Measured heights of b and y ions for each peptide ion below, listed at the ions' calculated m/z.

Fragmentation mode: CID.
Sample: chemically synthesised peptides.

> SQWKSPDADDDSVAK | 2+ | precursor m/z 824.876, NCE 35
317.218 20 y3
402.177 210 b3
404.250 110 y4
519.277 150 y5
530.272 100 b4
560.244 10 y11 2+
565.741 10 b10 2+
617.304 360 b5
623.255 20 b11 2+
624.291 90 y12 2+
634.304 170 y6
666.771 40 b12 2+
714.357 20 b6
716.305 40 b13 2+
717.331 410 y13 2+
749.331 60 y7
751.823 40 b14 2+
781.360 100 y14 2+
900.421 30 b8
935.395 70 y9
1015.448 90 b9
1032.448 949 y10
1119.480 999 y11
1130.475 100 b10
1245.502 120 b11
1247.575 180 y12
1332.534 20 b12
1431.602 50 b13
1433.654 80 y13
1502.639 40 b14

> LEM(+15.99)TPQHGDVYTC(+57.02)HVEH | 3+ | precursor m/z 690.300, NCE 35
243.134 53 b2
341.142 39 y5 2+
384.188 26 y3
390.169 26 b3
391.666 53 y6 2+
427.197 13 b7 2+
473.198 105 y7 2+
491.217 79 b4
513.221 53 b9 2+
521.247 105 y4
522.732 250 y8 2+
562.756 53 b10 2+
580.245 13 y9 2+
588.270 39 b5
608.756 92 y10 2+
644.287 145 b11 2+
677.286 118 y11 2+
681.277 171 y5
741.315 13 y12 2+
782.325 210 y6
789.841 710 y13 2+
840.365 526 y14 2+
843.356 53 b14 2+
853.387 26 b7
892.890 79 b15 2+
913.883 999 y15 2+
945.388 131 y7
957.411 447 b16 2+
978.404 289 y16 2+
1025.436 118 b9
1044.457 53 y8
1124.504 79 b10
1216.505 26 y10

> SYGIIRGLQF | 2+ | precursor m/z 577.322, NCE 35
166.086 20 y1
251.103 200 b2
294.145 220 y2
308.124 240 b3
407.229 20 y3
421.208 290 b4
423.763 10 y7 2+
430.753 30 b8 2+
452.274 60 y8 2+
464.250 100 y4
494.782 999 b9 2+
534.292 140 b5
620.352 290 y5
690.393 300 b6
733.436 919 y6
747.415 40 b7
846.520 70 y7
860.499 639 b8
903.541 629 y8
988.557 230 b9

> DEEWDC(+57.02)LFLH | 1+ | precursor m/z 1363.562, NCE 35
416.229 80 y3
529.313 80 y4
560.199 70 b4
675.226 120 b5
689.344 430 y5
804.371 170 y6
835.256 140 b6
948.340 420 b7
990.450 370 y7
1095.409 999 b8
1119.493 270 y8
1208.493 809 b9
1248.535 579 y9

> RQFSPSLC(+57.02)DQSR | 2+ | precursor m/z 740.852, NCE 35
262.151 20 y2
285.167 20 b2
390.210 669 y3
432.235 40 b3
433.195 20 y7 2+
481.722 20 y8 2+
488.737 20 b8 2+
505.237 40 y4
519.267 120 b4
610.280 30 b10 2+
653.796 30 b11 2+
662.801 10 y11 2+
665.267 40 y5
703.352 60 b6
778.351 20 y6
816.436 120 b7
865.383 20 y7
962.436 120 y8
976.467 70 b8
1049.468 70 y9
1091.494 999 b9
1196.536 100 y10
1219.552 60 b10
1306.584 80 b11
1324.595 140 y11

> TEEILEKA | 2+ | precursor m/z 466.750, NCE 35
218.150 114 y2
231.098 488 b2
347.193 136 y3
351.705 23 y6 2+
360.140 238 b3
416.227 11 y7 2+
422.227 261 b7 2+
460.277 329 y4
473.224 79 b4
573.361 250 y5
586.308 102 b5
702.403 999 y6
715.351 318 b6
831.446 23 y7
843.446 34 b7

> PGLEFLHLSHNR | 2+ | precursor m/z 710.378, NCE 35
268.166 83 b3
289.162 104 y2
382.202 31 y6 2+
397.208 198 b4
426.221 177 y3
438.744 21 y7 2+
497.771 31 b9 2+
512.278 83 y8 2+
513.253 770 y4
544.277 198 b5
566.301 21 b10 2+
576.799 94 y9 2+
623.322 31 b11 2+
626.337 624 y5
633.341 146 y10 2+
657.361 239 b6
661.852 198 y11 2+
763.396 999 y6
794.420 406 b7
876.480 395 y7
907.504 448 b8
994.536 146 b9
1023.548 395 y8
1131.595 114 b10
1152.591 73 y9
1245.637 83 b11
1265.675 10 y10
1322.696 10 y11

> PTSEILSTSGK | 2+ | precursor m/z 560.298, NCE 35
199.108 130 b2
204.134 20 y2
240.127 10 y5 2+
286.140 40 b3
291.166 40 y3
353.211 20 y7 2+
392.214 100 y4
415.182 150 b4
417.732 20 y8 2+
461.248 50 y9 2+
479.246 380 y5
511.772 60 y10 2+
528.266 230 b5
592.330 500 y6
641.350 150 b6
705.414 320 y7
728.383 50 b7
829.430 10 b8
834.457 150 y8
916.462 20 b9
921.489 999 y9
973.484 20 b10
1022.536 300 y10

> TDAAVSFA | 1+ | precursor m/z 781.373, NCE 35
237.123 21 y2
288.119 63 b3
324.155 11 y3
359.156 158 b4
423.224 53 y4
458.225 558 b5
494.261 32 y5
545.257 273 b6
565.298 42 y6
692.325 999 b7

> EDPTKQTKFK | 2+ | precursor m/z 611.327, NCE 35
294.181 50 y2
440.766 10 y7 2+
489.293 999 y8 2+
523.324 30 y4
538.275 80 b9 2+
546.806 100 y9 2+
571.272 10 b5
651.382 50 y5
779.477 20 y6
880.525 10 y7
928.473 20 b8
977.578 20 y8
1075.542 30 b9

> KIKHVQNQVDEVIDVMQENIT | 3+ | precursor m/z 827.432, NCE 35
538.322 62 b9 2+
595.836 62 b10 2+
660.357 31 b11 2+
709.891 250 b12 2+
734.467 62 b6
735.334 125 y6
766.433 156 b13 2+
939.001 281 b16 2+
949.430 31 y8
1003.030 281 b17 2+
1062.514 31 y9
1067.552 312 b18 2+
1075.637 62 b9
1124.573 999 b19 2+
1181.115 187 b20 2+

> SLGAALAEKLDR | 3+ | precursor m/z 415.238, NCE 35
201.123 70 b2
458.267 20 y8 2+
493.785 20 y9 2+
522.296 999 y10 2+